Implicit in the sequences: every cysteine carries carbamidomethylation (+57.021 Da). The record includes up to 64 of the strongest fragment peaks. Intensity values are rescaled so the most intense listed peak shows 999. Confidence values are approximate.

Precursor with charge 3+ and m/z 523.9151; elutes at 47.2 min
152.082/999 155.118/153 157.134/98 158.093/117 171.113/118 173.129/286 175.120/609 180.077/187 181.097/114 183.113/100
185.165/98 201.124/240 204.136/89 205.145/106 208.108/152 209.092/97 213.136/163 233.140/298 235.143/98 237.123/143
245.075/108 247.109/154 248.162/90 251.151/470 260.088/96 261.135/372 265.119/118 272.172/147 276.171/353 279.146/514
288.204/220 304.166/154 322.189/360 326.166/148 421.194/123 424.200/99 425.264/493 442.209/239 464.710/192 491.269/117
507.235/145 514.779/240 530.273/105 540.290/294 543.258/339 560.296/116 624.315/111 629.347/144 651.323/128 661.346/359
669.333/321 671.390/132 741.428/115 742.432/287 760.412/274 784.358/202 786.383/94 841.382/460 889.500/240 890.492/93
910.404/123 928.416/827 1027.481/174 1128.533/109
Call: (ac)-HVYTVSGDEDHIR (confidence 0.90)
Modifications: acetylation on the N-terminus
Share of listed intensity explained: 66%
Bonds covered: 12 of 12
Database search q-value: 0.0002
Protein: Cathepsin B (Q9BLI9)
Location: 230-242
Taxon: Bombyx mori
Measured neutral mass: 1568.723 Da
Fragment ions: 152.082 = a1, 928.416 = y8, 175.120 = y1, 279.146 = b2, 425.264 = y3, 251.151 = a2, 841.382 = y7, 261.135 = b2-H2O, 543.258 = b4, 669.333 = y5, 540.290 = y4, 173.129 = internal-TV-CO, 201.124 = internal-TV, 442.209 = b3, 288.204 = y2, 784.358 = y6, 464.710 = y8++, 180.077 = b1, 1027.481 = y9, 213.136 = y3++, 247.109 = internal-YT-H2O, 326.166 = y5-H2O++, 237.123 = internal-YT-CO, 651.323 = y5-H2O, 910.404 = y8-H2O, 421.194 = y7++, 265.119 = internal-YT, 158.093 = y1-NH3, 624.315 = b5-H2O, 1128.533 = y10, 245.075 = internal-DE, 183.113 = internal-TV-H2O, 424.200 = b3-H2O, 260.088 = internal-SGD, 786.383 = b7

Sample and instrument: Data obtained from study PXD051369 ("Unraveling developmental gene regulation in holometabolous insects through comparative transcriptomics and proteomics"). The specimen is from Bombyx mori. Sample conditions: material: whole animal; time: pupa, day 3 post-pupation; stage: pupa. Protein cleavage by trypsin. Spectra were acquired by HCD fragmentation; the instrument was Orbitrap Exploris 480.